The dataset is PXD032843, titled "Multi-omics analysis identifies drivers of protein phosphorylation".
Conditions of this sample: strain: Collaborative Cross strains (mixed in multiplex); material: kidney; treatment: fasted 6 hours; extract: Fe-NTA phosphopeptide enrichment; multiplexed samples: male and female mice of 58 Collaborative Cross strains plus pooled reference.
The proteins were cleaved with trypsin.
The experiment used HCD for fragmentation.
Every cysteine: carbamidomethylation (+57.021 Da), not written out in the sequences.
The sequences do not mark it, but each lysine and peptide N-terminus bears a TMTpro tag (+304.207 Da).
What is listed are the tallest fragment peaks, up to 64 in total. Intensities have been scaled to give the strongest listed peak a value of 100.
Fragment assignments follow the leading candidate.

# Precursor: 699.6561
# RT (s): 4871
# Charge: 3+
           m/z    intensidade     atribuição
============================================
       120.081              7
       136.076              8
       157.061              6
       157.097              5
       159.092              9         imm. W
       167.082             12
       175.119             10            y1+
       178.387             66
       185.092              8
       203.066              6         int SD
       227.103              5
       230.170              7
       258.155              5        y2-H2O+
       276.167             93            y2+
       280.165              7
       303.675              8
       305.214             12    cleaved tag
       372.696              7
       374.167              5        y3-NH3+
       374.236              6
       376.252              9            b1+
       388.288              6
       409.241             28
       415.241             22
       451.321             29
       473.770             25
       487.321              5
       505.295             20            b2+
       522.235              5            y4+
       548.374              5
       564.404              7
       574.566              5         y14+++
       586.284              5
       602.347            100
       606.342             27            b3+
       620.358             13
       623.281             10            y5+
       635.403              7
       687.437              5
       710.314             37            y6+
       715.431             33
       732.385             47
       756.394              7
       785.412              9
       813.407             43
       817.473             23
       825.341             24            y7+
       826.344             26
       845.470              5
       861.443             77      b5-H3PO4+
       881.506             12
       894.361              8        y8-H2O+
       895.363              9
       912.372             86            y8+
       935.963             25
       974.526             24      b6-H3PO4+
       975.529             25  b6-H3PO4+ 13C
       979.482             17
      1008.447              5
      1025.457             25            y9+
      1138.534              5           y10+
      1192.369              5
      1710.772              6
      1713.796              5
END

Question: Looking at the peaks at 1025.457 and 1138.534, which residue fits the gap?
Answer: The gap amounts to 113.077; the matching residue is leucine or isoleucine (L/I) at residue mass 113.084.

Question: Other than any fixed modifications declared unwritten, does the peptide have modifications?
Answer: Yes. Reportable: phosphorylation on S5.

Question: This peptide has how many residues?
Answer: The peptide has 15 residues.

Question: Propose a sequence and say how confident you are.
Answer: AETWS(ph)LLSDSTMDTR
Match confidence: 99%